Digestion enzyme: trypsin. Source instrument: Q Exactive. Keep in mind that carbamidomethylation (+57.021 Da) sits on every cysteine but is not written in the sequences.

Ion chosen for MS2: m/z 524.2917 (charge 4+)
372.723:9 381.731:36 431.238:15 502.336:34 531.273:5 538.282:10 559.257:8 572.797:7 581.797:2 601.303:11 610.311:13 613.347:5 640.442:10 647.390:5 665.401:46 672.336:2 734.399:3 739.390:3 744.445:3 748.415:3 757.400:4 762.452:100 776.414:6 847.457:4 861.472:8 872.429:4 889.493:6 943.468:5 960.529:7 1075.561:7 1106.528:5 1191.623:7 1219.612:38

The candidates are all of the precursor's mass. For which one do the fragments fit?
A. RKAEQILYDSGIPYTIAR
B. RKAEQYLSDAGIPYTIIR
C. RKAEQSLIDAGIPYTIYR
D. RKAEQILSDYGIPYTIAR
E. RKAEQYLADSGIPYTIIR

Choose E, RKAEQYLADSGIPYTIIR. Count the b and y ions that match: 2 for A, 11 for B, 2 for C, 2 for D and 13 for E.

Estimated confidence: 99%
Annotated peaks:
y6-H2O++ 372.723
y6++ 381.731
y4 502.336
b9++ 538.282
b10-H2O++ 572.797
b10++ 581.797
b11-H2O++ 601.303
b11++ 610.311
b5 613.347
y5-H2O 647.390
y5 665.401
y6-H2O 744.445
a6 748.415
y6 762.452
b6 776.414
b7 889.493
b8 960.529
b9 1075.561
a11 1191.623
b11 1219.612